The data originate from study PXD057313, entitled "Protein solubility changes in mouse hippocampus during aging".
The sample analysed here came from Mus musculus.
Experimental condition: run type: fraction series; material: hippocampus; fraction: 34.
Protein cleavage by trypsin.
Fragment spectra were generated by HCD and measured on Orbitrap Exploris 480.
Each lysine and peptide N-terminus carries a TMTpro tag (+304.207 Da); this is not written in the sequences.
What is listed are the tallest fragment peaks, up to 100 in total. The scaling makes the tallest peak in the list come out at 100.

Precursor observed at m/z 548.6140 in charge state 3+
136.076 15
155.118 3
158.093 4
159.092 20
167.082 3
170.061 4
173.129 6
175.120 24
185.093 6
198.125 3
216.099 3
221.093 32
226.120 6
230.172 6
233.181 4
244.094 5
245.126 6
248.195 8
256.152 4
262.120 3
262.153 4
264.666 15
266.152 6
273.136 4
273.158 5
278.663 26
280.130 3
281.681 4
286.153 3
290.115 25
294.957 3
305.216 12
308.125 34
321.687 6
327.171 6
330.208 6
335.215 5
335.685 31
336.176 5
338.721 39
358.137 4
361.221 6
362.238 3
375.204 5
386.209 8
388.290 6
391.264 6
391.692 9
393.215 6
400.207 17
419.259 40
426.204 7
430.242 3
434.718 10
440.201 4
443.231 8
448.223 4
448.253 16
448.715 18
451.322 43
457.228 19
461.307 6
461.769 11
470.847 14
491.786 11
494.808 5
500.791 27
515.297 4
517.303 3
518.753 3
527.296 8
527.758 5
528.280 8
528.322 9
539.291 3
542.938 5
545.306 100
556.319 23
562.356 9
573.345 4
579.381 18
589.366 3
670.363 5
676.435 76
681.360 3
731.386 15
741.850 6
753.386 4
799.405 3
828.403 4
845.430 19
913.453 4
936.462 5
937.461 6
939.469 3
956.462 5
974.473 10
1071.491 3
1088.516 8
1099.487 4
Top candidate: NHNENWPSVSR
Match confidence: high, 99%
Mods: only the fixed ones | Cleavages seen: 10 of 10 | From protein: Rho GTPase-activating protein 35 (Arhgap35, Q91YM2) | Species: Mus musculus
What each peak is: 158.09 = y1-NH3+; 159.09 = immonium W; 167.08 = int PS-H2O; 175.12 = y1+; 185.09 = int PS; 216.10 = int NE-CO; 244.09 = int NE; 245.13 = y2-NH3+; 262.15 = y2+; 273.16 = y5++; 278.66 = b2++; 305.22 = tag ion; 327.17 = b3-NH3++; 335.69 = b3++; 358.14 = int NEN; 361.22 = y3+; 391.26 = a1+; 391.69 = b4-NH3++; 400.21 = b4++; 419.26 = b1+; 430.24 = y4-H2O+; 448.22 = b5-H2O++; 448.25 = y4+; 448.72 = b5-NH3++; 457.23 = b5++; 527.30 = y5-H2O+; 528.28 = y5-NH3+; 528.32 = a2+; 539.29 = b2-NH3+; 542.94 = p-NH3+++; 545.31 = y5+; 556.32 = b2+; 670.36 = b3+; 731.39 = y6+; 799.41 = b4+; 828.40 = y7-NH3+; 845.43 = y7+; 913.45 = b5+; 956.46 = y8-H2O+; 974.47 = y8+; 1071.49 = y9-NH3+; 1088.52 = y9+